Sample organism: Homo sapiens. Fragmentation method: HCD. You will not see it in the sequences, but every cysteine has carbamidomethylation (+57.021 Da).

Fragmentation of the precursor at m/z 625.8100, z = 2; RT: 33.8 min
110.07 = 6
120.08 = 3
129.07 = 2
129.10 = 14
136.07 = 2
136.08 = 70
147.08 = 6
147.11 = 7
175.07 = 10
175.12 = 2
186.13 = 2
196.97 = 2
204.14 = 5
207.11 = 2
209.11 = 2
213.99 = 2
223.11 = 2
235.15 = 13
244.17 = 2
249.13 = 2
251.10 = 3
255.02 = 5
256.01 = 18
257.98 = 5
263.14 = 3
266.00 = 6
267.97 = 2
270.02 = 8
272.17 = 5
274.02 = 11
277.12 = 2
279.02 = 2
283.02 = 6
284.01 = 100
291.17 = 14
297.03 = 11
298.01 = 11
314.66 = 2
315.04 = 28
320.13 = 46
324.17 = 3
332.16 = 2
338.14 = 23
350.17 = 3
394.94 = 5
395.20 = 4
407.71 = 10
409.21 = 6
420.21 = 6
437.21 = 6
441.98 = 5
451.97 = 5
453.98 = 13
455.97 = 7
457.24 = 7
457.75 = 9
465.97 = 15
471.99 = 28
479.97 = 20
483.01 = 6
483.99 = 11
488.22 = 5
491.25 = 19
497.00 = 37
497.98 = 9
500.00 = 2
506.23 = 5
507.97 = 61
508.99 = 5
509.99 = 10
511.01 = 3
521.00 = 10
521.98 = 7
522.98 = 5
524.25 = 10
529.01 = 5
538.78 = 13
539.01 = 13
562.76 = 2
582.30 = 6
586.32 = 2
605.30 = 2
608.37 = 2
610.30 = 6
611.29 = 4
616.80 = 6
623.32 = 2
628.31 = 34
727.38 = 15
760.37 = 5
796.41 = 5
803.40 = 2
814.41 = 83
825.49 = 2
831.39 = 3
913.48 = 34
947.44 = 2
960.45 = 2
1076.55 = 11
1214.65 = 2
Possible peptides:
1. SSYVSVHAESGK - 99%
Modifications: none
Mass error: +9.2 ppm
Share of listed intensity explained: 49%
Residues whose order the peaks leave open: none
Fragment matches:
147.11: y1
204.14: y2
291.17: y3
420.21: y4
491.25: y5
628.31: y6
314.66: y6++
727.38: y7
814.41: y8
407.71: y8++
913.48: y9
457.24: y9++
1076.55: y10
538.78: y10++
582.30: y11++
175.07: b2
338.14: b3
437.21: b4
623.32: b6
760.37: b7
960.45: b9
524.25: b10++
129.10: y1-H2O
186.13: y2-H2O
610.30: y6-H2O
611.29: y6-NH3
796.41: y8-H2O
320.13: b3-H2O
506.23: b5-H2O
605.30: b6-H2O
147.08: a2
409.21: a4
616.80: p-H2O++
209.11: int HA
223.11: int SY-CO
235.15: int YV-CO
251.10: int SY
263.14: int YV
324.17: int SVH
332.16: int SYV-H2O
350.17: int SYV
110.07: immonium H
136.08: immonium Y